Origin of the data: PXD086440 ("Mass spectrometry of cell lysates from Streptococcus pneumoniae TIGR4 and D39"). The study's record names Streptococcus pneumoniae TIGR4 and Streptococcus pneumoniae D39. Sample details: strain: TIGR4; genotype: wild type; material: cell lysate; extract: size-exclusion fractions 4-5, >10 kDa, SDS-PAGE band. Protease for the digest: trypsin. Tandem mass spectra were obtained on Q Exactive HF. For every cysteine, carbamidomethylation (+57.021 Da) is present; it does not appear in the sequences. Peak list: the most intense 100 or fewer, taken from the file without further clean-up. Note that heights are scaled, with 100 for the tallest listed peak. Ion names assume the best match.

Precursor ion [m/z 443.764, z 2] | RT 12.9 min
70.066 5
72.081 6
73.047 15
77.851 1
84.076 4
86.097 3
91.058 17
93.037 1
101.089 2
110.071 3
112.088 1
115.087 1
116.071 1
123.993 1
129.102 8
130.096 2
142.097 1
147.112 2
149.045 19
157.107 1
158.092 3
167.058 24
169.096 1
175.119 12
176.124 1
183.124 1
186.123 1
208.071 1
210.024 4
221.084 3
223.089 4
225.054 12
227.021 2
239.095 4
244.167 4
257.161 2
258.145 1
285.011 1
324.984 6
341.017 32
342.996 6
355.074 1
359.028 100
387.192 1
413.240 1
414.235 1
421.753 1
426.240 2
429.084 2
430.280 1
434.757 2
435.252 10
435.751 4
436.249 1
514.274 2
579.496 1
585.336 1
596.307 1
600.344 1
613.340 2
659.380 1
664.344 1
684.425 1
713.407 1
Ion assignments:
immonium V	72.081
immonium R-NH3	112.088
y1-H2O	157.107
y1-NH3	158.092
y1	175.119
y1 13C	176.124
y2-NH3	257.161
y4	430.280
parent-H2O++	434.757
parent-NH3++	435.252
parent-NH3++ 13C	435.751
b5	514.274
b6-NH3	596.307
b6	613.340
y6	659.380
y7-NH3	713.407
First choice: RATQGVVR (90%)
Mods: none
Formula: C36H67N15O11
Calculated mass: 885.5144 Da
Bonds covered: 5 of 7
From protein: Glycine--tRNA ligase beta subunit (glyS, Q04JM8)
Protein positions: 481-488
Organism: Streptococcus pneumoniae
Stretches of unproven order: R1-A2, T3-Q4